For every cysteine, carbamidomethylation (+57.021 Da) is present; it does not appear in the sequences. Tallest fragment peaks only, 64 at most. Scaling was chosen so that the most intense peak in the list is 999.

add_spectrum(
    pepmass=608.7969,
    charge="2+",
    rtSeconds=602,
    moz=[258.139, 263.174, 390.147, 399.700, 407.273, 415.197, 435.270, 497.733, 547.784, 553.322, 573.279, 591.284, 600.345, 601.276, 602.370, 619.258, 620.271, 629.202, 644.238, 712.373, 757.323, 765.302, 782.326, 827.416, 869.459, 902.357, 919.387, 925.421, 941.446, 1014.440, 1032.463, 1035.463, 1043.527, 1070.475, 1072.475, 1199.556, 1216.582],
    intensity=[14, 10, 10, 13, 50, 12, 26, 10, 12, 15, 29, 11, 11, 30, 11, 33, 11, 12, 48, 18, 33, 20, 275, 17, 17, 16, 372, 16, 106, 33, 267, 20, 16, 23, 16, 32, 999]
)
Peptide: AILHYNNDEK
Match probability: 0.99
Competing matches: none in contention
Modified residues: none; Molecular formula: C53H81N15O18; Calculated mass: 1215.5884 Da; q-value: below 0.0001; Protein match: 2-oxoglutarate dehydrogenase, mitochondrial (PDIGIT_LOCUS3698, A0A9W4U744); Taxon: Periconia digitata; Order not shown by the fragments: N7-D8
Peak identities: 258.139 is y2-18, 407.273 is a4, 435.270 is b4, 573.279 is y9(2+), 619.258 is y5, 712.373 is b6, 765.302 is y6-17, 782.326 is y6, 902.357 is y7-17, 919.387 is y7, 941.446 is b8, 1014.440 is y8-18, 1032.463 is y8, 1070.475 is b9, 1216.582 is prec

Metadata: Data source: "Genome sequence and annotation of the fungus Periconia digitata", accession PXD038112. Species sampled: Periconia digitata. The sample: strain: Y3 (CNCM I-4278); material: mycelium. Proteins were cut into peptides with trypsin. Instrument = timsTOF Pro.